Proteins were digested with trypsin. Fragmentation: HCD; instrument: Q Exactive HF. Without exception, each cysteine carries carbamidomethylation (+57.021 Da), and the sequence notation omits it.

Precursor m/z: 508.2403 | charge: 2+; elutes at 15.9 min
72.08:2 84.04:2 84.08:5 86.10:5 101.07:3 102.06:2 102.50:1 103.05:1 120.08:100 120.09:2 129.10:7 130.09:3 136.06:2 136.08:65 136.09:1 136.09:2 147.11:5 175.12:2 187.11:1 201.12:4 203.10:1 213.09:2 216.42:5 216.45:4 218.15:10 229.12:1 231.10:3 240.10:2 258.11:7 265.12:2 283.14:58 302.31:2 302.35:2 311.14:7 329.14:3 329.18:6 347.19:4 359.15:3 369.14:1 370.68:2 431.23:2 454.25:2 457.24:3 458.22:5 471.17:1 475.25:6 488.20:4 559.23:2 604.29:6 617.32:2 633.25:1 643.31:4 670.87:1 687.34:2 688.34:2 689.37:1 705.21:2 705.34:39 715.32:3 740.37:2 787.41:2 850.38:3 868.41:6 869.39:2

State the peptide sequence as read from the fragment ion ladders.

Precursor (2+) at m/z 508.2403: neutral mass 1014.466 Da.

y ladder from the C-terminus, baseline water + proton = 19.018:
y1 147.11: +128.09 = K
y2 218.15: +71.04 = A
y3 347.19: +129.04 = E
y4 475.25: +128.06 = Q
y5 604.29: +129.04 = E
y6 705.34: +101.05 = T
y7 868.41: +163.07 = Y
Beyond the last y ion, up to the whole peptide (MH+): 147.06 = F

Match = FYTEQEAK, mass (calc.) = 1014.466 Da.

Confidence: 99%
Assigned peaks: Imm-E-H2O = 84.04 | Imm-K-NH3 = 84.08 | Imm-Q = 101.07 | Imm-E = 102.06 | Imm-F = 120.08 | y1-H2O = 129.10 | y1-NH3 = 130.09 | Imm-Y = 136.08 | y1 = 147.11 | y2-NH3 = 201.12 | TE-CO internal = 203.10 | TE-H2O internal = 213.09 | y2 = 218.15 | TE internal = 231.10 | EQ-H2O internal = 240.10 | EQ internal = 258.11 | YT internal = 265.12 | a2 = 283.14 | b2 = 311.14 | QEA internal = 329.14 | y3-H2O = 329.18 | y3 = 347.19 | TEQ internal = 359.15 | y4-H2O = 457.24 | y4-NH3 = 458.22 | y4 = 475.25 | TEQE internal = 488.20 | y5 = 604.29 | y6-H2O = 687.34 | y6 = 705.34 | y7 = 868.41